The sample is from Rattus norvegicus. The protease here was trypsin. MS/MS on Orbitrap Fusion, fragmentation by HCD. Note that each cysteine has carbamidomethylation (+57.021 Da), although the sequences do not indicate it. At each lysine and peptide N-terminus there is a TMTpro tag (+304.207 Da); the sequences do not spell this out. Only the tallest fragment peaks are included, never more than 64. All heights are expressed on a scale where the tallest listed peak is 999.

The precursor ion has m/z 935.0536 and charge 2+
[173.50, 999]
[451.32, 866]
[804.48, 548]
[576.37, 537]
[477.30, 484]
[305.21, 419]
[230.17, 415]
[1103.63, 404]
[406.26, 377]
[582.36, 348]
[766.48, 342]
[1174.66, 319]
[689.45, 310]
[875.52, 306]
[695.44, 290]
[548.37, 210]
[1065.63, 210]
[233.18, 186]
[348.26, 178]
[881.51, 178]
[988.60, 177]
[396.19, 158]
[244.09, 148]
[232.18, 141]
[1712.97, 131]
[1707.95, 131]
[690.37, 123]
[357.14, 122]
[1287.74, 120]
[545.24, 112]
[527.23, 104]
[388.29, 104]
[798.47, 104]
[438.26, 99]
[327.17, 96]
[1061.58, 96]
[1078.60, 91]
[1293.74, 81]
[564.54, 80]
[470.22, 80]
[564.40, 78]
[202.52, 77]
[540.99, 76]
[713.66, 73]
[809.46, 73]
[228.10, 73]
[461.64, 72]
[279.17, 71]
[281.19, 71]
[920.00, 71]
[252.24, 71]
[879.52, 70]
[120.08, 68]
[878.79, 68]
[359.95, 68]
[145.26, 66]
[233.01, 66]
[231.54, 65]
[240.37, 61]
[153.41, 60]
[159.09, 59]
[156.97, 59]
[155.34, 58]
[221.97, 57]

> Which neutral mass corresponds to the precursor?
1868.093 Da; that is (m/z − 1.00728) times 2.

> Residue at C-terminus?
Lysine (K)

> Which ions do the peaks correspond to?
451.32: y1 | 804.48: b5 | 576.37: b3 | 477.30: b2 | 305.21: cleaved tag | 1103.63: b8 | 406.26: b1 | 582.36: y2 | 766.48: y4 | 1174.66: b9 | 689.45: b4 | 875.52: b6 | 695.44: y3 | 548.37: a3 | 1065.63: y7 | 881.51: y5 | 988.60: b7 | 1287.74: b10 | 1293.74: y9

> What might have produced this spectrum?
TAVLDAIDALMK
Assignment confidence: 99%
Competing matches: none found